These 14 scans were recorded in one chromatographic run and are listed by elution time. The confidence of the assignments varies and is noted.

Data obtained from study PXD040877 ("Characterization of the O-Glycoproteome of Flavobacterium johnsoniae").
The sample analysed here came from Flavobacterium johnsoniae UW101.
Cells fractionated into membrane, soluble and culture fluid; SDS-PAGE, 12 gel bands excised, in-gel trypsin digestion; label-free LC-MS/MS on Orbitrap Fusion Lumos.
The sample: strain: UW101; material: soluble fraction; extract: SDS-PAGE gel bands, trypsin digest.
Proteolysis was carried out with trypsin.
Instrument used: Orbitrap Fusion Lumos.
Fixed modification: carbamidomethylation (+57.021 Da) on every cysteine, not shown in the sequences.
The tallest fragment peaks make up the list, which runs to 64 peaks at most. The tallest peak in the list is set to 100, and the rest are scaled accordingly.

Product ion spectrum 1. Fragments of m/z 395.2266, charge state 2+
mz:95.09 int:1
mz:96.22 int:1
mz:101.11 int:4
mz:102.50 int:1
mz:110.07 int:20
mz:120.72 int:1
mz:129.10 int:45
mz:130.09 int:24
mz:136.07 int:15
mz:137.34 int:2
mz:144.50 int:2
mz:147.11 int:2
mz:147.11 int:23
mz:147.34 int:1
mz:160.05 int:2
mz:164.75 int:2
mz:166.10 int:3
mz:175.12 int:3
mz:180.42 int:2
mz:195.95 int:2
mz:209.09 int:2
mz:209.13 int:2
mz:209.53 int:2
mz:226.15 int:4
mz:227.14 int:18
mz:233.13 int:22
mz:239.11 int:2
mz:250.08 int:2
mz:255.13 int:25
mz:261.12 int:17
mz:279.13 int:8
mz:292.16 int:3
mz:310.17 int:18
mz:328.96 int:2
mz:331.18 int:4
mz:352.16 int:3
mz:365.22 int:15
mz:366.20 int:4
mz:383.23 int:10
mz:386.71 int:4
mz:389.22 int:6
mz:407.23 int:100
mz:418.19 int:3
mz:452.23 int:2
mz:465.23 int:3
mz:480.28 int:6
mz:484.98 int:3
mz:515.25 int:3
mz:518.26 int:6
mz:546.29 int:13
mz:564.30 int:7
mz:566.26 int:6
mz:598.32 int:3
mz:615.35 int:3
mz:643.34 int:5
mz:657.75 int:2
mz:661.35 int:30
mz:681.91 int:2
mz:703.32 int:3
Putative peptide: [Delta:H(2)C(2)]-LAATPYK, probability 80%
Interpreted peaks: 101.11: immonium K, 129.10: y1-H2O, 130.09: y1-NH3, 136.07: immonium Y, 147.11: y1, 233.13: int PY-CO, 261.12: int PY, 292.16: y2-H2O, 310.17: y2, 365.22: b4-H2O, 383.23: b4, 386.71: p-NH3^2, 389.22: y3-H2O, 407.23: y3, 480.28: b5, 615.35: a6, 643.34: b6

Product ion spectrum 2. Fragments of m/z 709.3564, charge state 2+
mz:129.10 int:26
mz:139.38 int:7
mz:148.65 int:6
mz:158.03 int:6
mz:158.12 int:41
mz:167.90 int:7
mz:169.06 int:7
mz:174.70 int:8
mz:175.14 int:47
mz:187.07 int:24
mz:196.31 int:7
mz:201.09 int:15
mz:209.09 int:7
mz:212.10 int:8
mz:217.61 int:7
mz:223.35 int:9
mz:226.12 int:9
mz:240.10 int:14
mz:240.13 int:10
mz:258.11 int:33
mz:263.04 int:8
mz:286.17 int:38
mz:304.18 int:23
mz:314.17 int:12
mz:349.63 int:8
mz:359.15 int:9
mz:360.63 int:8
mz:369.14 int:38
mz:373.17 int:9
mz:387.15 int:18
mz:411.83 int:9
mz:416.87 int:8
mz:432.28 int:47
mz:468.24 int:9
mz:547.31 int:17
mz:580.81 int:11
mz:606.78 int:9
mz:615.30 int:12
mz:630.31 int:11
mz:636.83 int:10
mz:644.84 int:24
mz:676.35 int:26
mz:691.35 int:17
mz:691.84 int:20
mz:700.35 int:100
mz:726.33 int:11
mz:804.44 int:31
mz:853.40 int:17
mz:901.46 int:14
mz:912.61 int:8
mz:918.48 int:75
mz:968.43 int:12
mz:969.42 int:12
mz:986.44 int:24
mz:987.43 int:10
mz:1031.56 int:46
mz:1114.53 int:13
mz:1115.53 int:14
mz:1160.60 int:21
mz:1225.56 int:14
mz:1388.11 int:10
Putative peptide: unknown

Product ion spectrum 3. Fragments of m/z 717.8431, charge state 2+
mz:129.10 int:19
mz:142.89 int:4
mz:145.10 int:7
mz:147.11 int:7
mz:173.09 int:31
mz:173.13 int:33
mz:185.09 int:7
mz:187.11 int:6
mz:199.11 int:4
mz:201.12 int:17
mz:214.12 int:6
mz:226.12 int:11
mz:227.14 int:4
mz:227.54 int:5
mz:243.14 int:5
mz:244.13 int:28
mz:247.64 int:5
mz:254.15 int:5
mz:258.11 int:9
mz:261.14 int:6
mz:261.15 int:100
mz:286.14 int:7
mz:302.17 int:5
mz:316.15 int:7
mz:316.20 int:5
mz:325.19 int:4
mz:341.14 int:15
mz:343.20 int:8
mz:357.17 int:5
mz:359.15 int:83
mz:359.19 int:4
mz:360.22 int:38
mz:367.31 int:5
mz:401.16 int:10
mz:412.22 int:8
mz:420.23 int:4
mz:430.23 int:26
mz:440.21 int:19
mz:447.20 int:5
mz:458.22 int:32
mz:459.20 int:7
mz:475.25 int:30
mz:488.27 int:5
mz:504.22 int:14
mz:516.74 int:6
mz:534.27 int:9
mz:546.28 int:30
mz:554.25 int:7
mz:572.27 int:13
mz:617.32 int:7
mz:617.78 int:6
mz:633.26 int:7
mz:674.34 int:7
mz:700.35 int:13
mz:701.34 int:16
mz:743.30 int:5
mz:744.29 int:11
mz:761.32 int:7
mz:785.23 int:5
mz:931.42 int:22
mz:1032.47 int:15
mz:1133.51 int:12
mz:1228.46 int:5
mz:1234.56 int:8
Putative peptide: SLTTTGIQEGHM[Dioxidation]K, probability 90%
Intensity explained: 23%; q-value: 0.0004; Source protein: 3-hydroxy-3-methylglutaryl coenzyme A reductase (Fjoh_1418, A5FK21); Taxon: Flavobacterium johnsoniae
Interpreted peaks: 129.10: y1-H2O, 147.11: y1, 173.13: a2, 201.12: b2, 302.17: b3, 447.20: y3, 504.22: y4, 516.74: y9^2, 617.78: y11^2, 633.26: y5, 743.30: y6-H2O, 744.29: y6-NH3, 761.32: y6, 931.42: y8, 1032.47: y9, 1133.51: y10, 1234.56: y11

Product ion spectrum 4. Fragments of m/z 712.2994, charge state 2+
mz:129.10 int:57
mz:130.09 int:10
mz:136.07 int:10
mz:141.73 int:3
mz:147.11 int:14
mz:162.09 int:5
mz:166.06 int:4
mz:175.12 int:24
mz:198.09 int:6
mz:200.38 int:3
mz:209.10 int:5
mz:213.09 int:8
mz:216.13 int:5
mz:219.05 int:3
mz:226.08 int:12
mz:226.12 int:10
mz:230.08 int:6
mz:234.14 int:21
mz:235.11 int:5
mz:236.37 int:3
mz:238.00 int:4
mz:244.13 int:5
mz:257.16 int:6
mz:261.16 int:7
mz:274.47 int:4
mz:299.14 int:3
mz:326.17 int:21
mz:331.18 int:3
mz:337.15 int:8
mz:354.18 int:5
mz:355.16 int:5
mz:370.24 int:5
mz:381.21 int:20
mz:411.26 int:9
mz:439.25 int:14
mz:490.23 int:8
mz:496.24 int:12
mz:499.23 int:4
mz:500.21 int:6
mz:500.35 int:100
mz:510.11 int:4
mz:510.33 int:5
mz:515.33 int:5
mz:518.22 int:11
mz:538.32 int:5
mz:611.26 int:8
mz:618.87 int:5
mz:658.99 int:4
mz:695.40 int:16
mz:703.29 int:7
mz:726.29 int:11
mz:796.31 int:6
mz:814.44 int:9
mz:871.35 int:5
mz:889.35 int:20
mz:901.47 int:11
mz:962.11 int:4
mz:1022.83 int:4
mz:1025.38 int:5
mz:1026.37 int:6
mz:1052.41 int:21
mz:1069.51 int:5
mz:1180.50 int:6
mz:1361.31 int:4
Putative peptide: QDKYYN[Deamidated]DDFSK, probability 99%
Intensity explained: 43%; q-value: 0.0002; Source protein: oxoglutarate dehydrogenase (succinyl-transferring) (kgd, A5FKI2); Taxon: Flavobacterium johnsoniae
Interpreted peaks: 129.10: y1-H2O, 130.09: y1-NH3, 136.07: immonium Y, 147.11: y1, 216.13: y2-H2O, 226.08: b2-H2O, 234.14: y2, 354.18: b3-H2O, 355.16: b3-NH3, 381.21: y3, 496.24: y4, 518.22: b4-NH3, 611.26: y5, 703.29: p-H2O^2, 726.29: y6, 796.31: b6-NH3, 871.35: y7-H2O, 889.35: y7, 1025.38: b8-H2O, 1026.37: b8-NH3, 1052.41: y8, 1180.50: y9

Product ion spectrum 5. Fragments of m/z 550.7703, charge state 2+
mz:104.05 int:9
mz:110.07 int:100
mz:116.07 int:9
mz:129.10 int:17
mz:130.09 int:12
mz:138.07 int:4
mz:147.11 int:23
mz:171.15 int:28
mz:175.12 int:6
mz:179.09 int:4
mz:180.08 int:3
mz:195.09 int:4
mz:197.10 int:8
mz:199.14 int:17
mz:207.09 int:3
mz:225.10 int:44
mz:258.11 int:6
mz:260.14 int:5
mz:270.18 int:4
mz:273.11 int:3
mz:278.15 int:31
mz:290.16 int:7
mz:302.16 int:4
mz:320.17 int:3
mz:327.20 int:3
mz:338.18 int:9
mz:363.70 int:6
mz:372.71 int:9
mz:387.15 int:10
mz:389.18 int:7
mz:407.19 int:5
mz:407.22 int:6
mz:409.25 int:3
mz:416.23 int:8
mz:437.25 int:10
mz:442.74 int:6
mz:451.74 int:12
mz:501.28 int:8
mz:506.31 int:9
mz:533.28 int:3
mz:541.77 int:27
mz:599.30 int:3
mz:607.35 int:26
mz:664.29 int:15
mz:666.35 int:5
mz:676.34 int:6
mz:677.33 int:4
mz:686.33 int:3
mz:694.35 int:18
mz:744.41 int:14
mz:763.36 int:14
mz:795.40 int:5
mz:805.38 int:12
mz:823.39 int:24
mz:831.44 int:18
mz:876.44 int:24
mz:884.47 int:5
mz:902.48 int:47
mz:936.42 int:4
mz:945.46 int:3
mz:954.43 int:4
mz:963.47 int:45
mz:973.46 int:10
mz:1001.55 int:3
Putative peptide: HSLVNE[Methyl]EMK, probability 90%
Intensity explained: 65%; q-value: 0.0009; Source protein: Citrate synthase (Fjoh_0367, A5FN11); Taxon: Flavobacterium johnsoniae
Interpreted peaks: 104.05: immonium M, 110.07: immonium H, 129.10: y1-H2O, 130.09: y1-NH3, 147.11: y1, 197.10: a2, 207.09: b2-H2O, 225.10: b2, 258.11: int NE[Methyl], 260.14: y2-H2O, 273.11: int E[Methyl]E, 278.15: y2, 320.17: b3-H2O, 327.20: int LVN, 338.18: b3, 387.15: int NE[Methyl]E, 389.18: y3-H2O, 407.19: y3, 409.25: a4, 437.25: b4, 533.28: b5-H2O, 541.77: p-H2O^2, 664.29: y5, 666.35: a6, 676.34: b6-H2O, 694.35: b6, 763.36: y6, 795.40: a7, 805.38: b7-H2O, 823.39: b7, 876.44: y7, 936.42: b8-H2O, 945.46: y8-H2O, 954.43: b8, 963.47: y8

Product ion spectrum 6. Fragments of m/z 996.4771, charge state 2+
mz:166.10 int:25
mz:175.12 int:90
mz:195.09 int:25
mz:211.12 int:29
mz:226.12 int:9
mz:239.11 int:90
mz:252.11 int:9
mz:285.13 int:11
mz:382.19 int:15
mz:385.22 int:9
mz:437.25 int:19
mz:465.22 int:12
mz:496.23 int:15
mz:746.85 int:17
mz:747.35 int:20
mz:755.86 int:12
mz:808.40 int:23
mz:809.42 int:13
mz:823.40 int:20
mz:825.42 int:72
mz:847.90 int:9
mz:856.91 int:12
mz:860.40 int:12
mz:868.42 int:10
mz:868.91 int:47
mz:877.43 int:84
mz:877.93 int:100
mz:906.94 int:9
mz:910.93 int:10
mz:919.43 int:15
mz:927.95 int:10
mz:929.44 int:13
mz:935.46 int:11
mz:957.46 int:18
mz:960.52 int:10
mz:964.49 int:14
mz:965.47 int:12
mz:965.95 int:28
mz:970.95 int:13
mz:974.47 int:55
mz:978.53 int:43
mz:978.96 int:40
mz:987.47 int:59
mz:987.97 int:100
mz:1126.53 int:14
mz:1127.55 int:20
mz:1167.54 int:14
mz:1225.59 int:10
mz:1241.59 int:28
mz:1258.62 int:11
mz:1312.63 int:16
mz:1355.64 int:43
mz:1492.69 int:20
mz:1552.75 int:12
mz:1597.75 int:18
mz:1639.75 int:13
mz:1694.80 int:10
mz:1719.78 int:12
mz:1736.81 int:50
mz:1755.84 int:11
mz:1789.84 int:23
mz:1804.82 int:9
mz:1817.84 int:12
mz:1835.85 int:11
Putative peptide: HTPFHNNYRP[Oxidation]QFYVR, probability 40%
Interpreted peaks: 175.12: y1, 211.12: a2, 239.11: b2, 252.11: int HN, 285.13: int FH, 382.19: int PFH, 437.25: y3, 465.22: b4-H2O, 496.23: int PFHN, 746.85: y11-NH3^2, 747.35: y11-NH3^2 M+1, 808.40: y6-NH3, 825.42: y6, 868.91: y13-NH3^2, 877.43: y13^2, 877.93: y13^2 M+1, 919.43: y14-NH3^2, 927.95: y14^2, 964.49: y7-NH3, 987.47: p-H2O^2, 987.97: p-NH3^2, 1127.55: y8-NH3, 1167.54: b9, 1241.59: y9-NH3, 1258.62: y9, 1355.64: y10-NH3, 1492.69: y11-NH3, 1639.75: y12-NH3, 1736.81: y13-NH3, 1789.84: a14, 1817.84: b14

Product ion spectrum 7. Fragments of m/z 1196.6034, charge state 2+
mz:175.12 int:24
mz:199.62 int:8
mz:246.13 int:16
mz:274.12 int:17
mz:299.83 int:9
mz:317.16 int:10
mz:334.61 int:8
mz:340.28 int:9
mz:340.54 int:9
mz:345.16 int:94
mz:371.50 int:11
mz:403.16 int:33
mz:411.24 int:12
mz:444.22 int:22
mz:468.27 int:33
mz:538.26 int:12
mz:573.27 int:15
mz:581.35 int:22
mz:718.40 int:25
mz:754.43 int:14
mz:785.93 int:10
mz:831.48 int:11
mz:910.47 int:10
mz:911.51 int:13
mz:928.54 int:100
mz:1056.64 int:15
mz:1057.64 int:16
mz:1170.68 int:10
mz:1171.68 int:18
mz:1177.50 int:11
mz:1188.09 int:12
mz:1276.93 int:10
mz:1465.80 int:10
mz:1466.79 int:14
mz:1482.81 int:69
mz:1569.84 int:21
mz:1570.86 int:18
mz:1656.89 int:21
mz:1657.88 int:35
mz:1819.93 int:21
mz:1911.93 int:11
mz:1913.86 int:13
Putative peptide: [Carbamyl]-AVMVEYSSPNTNKPLHLGHVR, probability 90%
Intensity explained: 71%; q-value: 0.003; Source protein: Arginine--tRNA ligase (argS, A5FND6); Taxon: Flavobacterium johnsoniae
Interpreted peaks: 175.12: y1, 317.16: a3, 345.16: b3, 411.24: y3, 444.22: b4, 468.27: y4, 573.27: b5, 581.35: y5, 718.40: y6, 831.48: y7, 910.47: y16^2, 911.51: y8-NH3, 928.54: y8, 1056.64: y9, 1057.64: y9 M+1, 1170.68: y10, 1188.09: p-NH3^2, 1465.80: y13-NH3, 1482.81: y13, 1569.84: y14, 1656.89: y15, 1657.88: y15 M+1, 1819.93: y16

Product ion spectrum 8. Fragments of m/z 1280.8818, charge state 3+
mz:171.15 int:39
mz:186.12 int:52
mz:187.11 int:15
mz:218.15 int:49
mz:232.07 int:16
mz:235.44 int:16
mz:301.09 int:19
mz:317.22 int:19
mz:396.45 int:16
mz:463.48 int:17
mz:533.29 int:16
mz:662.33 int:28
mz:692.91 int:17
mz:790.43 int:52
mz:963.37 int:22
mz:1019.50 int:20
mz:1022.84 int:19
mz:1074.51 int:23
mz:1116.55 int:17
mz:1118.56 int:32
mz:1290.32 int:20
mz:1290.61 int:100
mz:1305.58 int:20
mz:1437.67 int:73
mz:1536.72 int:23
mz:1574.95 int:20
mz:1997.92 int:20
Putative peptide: VVGKDEFNNACACSAACSSGAM[Oxidation]VFGDVNDKESEVAK picked at isotope +1, probability 90%
Intensity explained: 69%; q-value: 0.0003; Source protein: 4Fe-4S ferredoxin, iron-sulfur binding domain protein (Fjoh_1635, A5FJF2); Taxon: Flavobacterium johnsoniae
Interpreted peaks: 171.15: a2, 186.12: int GK, 218.15: y2, 232.07: int AC, 317.22: y3, 533.29: y5, 662.33: y6, 790.43: y7, 1019.50: y9, 1074.51: b10, 1118.56: y10, 1290.61: y12, 1305.58: b12, 1437.67: y13

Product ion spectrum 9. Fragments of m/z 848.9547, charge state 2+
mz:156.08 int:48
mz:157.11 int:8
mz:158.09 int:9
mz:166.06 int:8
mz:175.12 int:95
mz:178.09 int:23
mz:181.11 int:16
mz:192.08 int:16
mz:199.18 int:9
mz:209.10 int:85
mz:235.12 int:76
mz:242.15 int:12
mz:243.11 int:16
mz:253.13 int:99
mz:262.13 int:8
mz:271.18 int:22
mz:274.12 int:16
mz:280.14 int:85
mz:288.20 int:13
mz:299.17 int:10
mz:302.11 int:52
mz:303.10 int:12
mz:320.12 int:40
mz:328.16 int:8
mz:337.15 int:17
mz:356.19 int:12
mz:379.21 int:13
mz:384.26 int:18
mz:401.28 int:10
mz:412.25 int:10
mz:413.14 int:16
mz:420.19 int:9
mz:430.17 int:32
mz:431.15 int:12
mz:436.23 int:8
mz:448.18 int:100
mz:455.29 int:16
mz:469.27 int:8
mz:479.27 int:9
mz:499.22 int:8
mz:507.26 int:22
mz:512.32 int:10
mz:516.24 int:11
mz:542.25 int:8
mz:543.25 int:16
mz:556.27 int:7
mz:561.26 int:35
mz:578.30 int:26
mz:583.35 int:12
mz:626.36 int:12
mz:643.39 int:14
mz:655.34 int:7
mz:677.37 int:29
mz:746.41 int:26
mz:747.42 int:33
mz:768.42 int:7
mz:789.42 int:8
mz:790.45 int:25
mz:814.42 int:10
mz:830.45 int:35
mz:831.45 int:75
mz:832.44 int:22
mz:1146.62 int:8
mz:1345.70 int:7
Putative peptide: AHAVGAAVLIDGAQAVPH, probability 99%
Intensity explained: 38%; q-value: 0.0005; Source protein: Cysteine desulfurase (Fjoh_1178, A5FKQ2); Taxon: Flavobacterium johnsoniae
Interpreted peaks: 156.08: y1, 181.11: a2, 209.10: b2, 235.12: y2-H2O, 242.15: int AAV, 253.13: y2, 262.13: b3-H2O, 280.14: b3, 299.17: int QAV, 328.16: int GAQA, 379.21: b4, 436.23: b5, 479.27: a6, 507.26: b6, 578.30: b7, 677.37: b8, 790.45: b9, 1146.62: b13, 1345.70: b15

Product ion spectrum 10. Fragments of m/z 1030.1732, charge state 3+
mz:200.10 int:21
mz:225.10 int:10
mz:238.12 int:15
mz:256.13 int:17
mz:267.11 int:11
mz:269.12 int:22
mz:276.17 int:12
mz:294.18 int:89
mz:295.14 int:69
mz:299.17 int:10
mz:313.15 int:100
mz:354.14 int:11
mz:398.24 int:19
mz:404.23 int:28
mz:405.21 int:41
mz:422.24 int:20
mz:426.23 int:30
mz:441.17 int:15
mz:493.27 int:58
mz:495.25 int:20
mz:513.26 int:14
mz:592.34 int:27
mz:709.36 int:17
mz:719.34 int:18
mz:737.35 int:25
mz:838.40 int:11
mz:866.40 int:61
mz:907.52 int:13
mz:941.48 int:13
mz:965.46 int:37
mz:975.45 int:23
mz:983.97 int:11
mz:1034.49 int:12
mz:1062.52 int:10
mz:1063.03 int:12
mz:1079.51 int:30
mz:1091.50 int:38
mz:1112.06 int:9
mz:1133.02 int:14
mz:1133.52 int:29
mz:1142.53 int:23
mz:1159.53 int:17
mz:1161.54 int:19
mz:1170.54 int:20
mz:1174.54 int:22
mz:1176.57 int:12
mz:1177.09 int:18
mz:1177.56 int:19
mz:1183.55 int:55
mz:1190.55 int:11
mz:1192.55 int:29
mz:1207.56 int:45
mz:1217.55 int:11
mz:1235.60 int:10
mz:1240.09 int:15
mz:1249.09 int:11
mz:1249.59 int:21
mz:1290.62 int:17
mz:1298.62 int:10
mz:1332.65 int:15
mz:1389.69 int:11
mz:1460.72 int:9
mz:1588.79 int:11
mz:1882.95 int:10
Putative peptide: [Delta:H(2)C(2)]-AGTGLSSHEVNQPGAYRDVTDTTIVAQFK, probability 90%
Intensity explained: 77%; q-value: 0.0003; Source protein: Isoleucine--tRNA ligase (ileS, A5FM29); Taxon: Flavobacterium johnsoniae
Interpreted peaks: 200.10: int AQ, 225.10: int SH, 238.12: b3-H2O, 256.13: b3, 267.11: int HE, 276.17: y2-H2O, 294.18: y2, 295.14: b4-H2O, 299.17: int VAQ, 313.15: b4, 354.14: int SHE, 398.24: a5, 404.23: y3-H2O, 405.21: y3-NH3, 422.24: y3, 426.23: b5, 441.17: int SSHE, 493.27: y4, 495.25: b6-H2O, 513.26: b6, 592.34: y5, 709.36: a8, 719.34: b8-H2O, 737.35: b8, 838.40: a9, 866.40: b9, 907.52: y8, 941.48: y17^2, 965.46: b10, 1079.51: b11, 1091.50: b21^2, 1112.06: y20^2, 1133.02: b22-H2O^2, 1133.52: b22-NH3^2, 1183.55: b23-H2O^2, 1190.55: b12-NH3, 1192.55: b23^2, 1207.56: b12, 1240.09: b24-H2O^2, 1249.09: b24^2, 1249.59: b24^2 M+1, 1298.62: b25^2

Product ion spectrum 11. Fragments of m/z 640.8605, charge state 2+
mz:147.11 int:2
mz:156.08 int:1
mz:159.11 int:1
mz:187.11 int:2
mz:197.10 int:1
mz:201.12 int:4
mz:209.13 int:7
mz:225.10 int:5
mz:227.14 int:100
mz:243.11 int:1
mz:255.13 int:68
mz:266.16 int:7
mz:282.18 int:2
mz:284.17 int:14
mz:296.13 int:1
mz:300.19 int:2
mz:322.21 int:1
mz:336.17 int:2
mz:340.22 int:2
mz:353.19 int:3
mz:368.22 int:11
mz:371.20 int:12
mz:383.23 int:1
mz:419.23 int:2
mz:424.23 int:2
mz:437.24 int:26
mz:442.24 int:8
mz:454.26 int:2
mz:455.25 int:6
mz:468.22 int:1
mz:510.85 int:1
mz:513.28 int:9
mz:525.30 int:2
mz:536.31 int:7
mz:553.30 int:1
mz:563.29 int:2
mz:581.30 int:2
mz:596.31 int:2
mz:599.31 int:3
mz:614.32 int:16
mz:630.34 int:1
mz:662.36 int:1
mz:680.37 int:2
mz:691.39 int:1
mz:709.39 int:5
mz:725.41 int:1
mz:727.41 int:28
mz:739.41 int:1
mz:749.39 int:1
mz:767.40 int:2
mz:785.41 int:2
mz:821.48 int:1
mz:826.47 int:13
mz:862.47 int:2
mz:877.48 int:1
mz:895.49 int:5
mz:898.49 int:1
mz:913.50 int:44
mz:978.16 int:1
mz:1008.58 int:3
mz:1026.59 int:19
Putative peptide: [Delta:H(2)C(2)]-DLLSVLTAASHK, probability 90%
Intensity explained: 90%; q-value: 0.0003; Source protein: RagB/SusD domain protein (Fjoh_0404, A5FMX2); Taxon: Flavobacterium johnsoniae
Interpreted peaks: 147.11: y1, 159.11: int SV-CO, 187.11: int SV, 197.10: int SH-CO, 201.12: int LS, 225.10: int SH, 227.14: a2, 255.13: b2, 266.16: y2-H2O, 282.18: int LSV-H2O, 284.17: y2, 296.13: int ASH, 300.19: int LSV, 340.22: a3, 353.19: y3-H2O, 368.22: b3, 371.20: y3, 424.23: y4-H2O, 437.24: b4-H2O, 442.24: y4, 455.25: b4, 513.28: y5, 536.31: b5-H2O, 596.31: y6-H2O, 614.32: y6, 709.39: y7-H2O, 727.41: y7, 821.48: b8-H2O, 826.47: y8, 895.49: y9-H2O, 913.50: y9, 1008.58: y10-H2O, 1026.59: y10

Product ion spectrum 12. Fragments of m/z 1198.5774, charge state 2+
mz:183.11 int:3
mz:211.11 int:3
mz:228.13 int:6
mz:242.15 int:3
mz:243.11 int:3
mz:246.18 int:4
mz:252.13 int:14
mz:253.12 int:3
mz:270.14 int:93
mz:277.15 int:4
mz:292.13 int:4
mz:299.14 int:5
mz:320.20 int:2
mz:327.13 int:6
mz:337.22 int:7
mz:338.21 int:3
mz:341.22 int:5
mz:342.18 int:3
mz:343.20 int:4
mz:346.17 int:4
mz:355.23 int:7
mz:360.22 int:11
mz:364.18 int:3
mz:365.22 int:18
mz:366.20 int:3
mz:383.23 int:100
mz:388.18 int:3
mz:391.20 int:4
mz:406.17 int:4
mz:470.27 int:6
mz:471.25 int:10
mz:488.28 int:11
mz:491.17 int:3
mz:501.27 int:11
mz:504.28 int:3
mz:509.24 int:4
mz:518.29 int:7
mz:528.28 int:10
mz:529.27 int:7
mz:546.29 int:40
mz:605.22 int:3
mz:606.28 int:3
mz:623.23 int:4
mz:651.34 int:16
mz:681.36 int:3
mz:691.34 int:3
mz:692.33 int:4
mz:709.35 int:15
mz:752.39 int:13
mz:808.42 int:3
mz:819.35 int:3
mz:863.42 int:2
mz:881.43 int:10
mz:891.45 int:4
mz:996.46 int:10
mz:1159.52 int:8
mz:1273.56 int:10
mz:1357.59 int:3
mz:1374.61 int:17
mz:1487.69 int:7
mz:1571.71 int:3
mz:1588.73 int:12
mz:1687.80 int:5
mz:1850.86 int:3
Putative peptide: [Acetyl]-LNLYYVTLTNYDETYQNVK, probability 45%
Interpreted peaks: 228.13: int NL, 242.15: a2, 243.11: int QN, 246.18: y2, 252.13: b2-H2O, 253.12: b2-NH3, 270.14: b2, 277.15: int LY, 292.13: int YQ, 299.14: int YY-CO, 327.13: int YY, 342.18: int QNV, 343.20: y3-NH3, 346.17: int YVT-H2O, 355.23: a3, 360.22: y3, 364.18: int YVT, 365.22: b3-H2O, 366.20: b3-NH3, 383.23: b3, 391.20: int NLY, 406.17: int YQN, 470.27: y4-H2O, 471.25: y4-NH3, 488.28: y4, 518.29: a4, 528.28: b4-H2O, 529.27: b4-NH3, 546.29: b4, 651.34: y5, 681.36: a5, 691.34: b5-H2O, 692.33: b5-NH3, 709.35: b5, 752.39: y6, 808.42: b6, 863.42: y7-H2O, 881.43: y7, 891.45: b7-H2O, 996.46: y8, 1159.52: y9, 1273.56: y10, 1357.59: y11-NH3, 1374.61: y11, 1487.69: y12, 1571.71: y13-NH3, 1588.73: y13, 1687.80: y14, 1850.86: y15

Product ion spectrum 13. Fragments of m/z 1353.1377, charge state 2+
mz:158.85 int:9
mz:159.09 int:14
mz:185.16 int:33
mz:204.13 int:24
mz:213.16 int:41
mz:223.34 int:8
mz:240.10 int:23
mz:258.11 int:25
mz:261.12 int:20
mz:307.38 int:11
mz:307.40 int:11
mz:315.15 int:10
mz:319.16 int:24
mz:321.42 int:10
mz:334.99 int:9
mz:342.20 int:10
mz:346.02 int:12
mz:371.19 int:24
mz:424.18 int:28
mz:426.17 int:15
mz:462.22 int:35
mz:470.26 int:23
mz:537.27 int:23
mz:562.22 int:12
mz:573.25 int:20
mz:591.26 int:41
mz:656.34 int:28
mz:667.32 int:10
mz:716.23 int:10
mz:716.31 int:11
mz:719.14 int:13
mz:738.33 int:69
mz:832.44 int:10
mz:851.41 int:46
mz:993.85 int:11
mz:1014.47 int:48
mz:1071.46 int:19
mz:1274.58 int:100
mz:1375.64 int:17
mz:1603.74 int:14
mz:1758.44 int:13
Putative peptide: VIEQWFGGGQDLTPYYLFEE[Methyl]DGK, probability 85%
Intensity explained: 79%; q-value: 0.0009; Source protein: coproporphyrinogen oxidase (Fjoh_0950, A5FLD4); Taxon: Flavobacterium johnsoniae
Interpreted peaks: 159.09: immonium W, 185.16: a2, 204.13: y2, 213.16: b2, 240.10: int EQ-H2O, 258.11: int EQ, 261.12: int PY, 315.15: int QW, 319.16: y3, 342.20: b3, 371.19: int IEQ, 424.18: int PYY, 462.22: y4, 470.26: b4, 537.27: int PYYL, 573.25: y5-H2O, 591.26: y5, 656.34: b5, 738.33: y6, 851.41: y7, 1014.47: y8, 1274.58: y10, 1375.64: y11, 1603.74: y13

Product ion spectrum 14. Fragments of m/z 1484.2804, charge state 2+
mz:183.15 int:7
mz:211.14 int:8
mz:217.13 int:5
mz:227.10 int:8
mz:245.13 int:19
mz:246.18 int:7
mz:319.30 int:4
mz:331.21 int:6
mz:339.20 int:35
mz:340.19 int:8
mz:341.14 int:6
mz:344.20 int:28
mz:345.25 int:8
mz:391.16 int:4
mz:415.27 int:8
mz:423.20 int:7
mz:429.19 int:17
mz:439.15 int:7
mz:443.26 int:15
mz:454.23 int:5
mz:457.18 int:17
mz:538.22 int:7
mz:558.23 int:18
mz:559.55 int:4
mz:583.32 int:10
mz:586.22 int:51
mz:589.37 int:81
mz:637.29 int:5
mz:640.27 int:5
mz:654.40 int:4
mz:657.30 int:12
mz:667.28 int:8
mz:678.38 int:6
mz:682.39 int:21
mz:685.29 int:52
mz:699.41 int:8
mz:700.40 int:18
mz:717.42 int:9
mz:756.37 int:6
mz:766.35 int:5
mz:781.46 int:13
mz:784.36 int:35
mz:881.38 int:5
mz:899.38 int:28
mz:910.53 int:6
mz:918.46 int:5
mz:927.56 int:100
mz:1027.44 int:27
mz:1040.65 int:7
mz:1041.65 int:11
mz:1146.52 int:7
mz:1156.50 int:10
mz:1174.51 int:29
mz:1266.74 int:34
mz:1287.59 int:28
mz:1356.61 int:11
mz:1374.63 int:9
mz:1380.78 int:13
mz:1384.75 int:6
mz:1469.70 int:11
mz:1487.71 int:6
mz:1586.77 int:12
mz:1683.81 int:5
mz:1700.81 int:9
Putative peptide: FDGHEVVDQFISLVNPEIPIQPFVVK picked at isotope +1, probability 99%
Intensity explained: 92%; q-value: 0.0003; Source protein: DNA polymerase III, epsilon subunit (Fjoh_3451, A5FEB0); Taxon: Flavobacterium johnsoniae
Interpreted peaks: 183.15: int IP-CO, 211.14: int IP, 217.13: int PF-CO, 227.10: int PE, 245.13: int PF, 246.18: y2, 339.20: int PIQ, 340.19: int PEI, 341.14: int NPE, 344.20: int PFV, 345.25: y3, 391.16: int DQF, 423.20: int GHEV, 429.19: a4, 439.15: int DGHE, 443.26: int PFVV, 454.23: int NPEI, 457.18: b4, 558.23: a5, 583.32: int PIQPF, 586.22: b5, 589.37: y5, 657.30: a6, 667.28: b6-H2O, 678.38: int PEIPIQ, 682.39: int PIQPFV, 685.29: b6, 700.40: y6-NH3, 717.42: y6, 756.37: a7, 766.35: b7-H2O, 784.36: b7, 881.38: b8-H2O, 899.38: b8, 910.53: y8-NH3, 927.56: y8, 1027.44: b9, 1040.65: y9, 1041.65: y9 M+1, 1146.52: a10, 1156.50: b10-H2O, 1174.51: b10, 1266.74: y11, 1287.59: b11, 1356.61: b12-H2O, 1374.63: b12, 1380.78: y12, 1469.70: b13-H2O, 1487.71: b13, 1586.77: b14, 1700.81: b15